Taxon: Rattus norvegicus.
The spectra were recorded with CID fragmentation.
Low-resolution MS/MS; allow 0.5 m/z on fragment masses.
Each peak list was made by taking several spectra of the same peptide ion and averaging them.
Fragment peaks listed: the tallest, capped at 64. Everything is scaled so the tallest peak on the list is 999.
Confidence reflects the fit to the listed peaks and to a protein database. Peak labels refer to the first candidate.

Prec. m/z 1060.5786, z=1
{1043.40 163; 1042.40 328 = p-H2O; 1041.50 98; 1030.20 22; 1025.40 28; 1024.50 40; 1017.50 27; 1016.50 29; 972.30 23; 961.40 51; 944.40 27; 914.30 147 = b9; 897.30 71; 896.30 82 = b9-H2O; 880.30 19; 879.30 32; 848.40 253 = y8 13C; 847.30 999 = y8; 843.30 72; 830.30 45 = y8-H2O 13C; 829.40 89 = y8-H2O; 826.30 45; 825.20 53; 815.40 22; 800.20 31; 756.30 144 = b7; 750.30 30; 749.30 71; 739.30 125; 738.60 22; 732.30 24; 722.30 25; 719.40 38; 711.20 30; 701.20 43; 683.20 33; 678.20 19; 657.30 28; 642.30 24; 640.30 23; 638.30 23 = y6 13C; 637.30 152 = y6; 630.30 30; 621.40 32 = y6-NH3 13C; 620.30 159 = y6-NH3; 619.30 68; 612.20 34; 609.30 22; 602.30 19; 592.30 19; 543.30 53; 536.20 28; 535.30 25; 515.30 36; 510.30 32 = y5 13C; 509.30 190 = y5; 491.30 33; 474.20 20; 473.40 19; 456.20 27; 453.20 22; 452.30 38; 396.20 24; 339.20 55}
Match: VNPIQGFSAK (confidence 0.99)
PTMs: none; Protein match: Cytochrome c oxidase subunit 4 isoform 1, mitochondrial (Cox4i1, P10888); Residues: 150-159; Species: Rattus norvegicus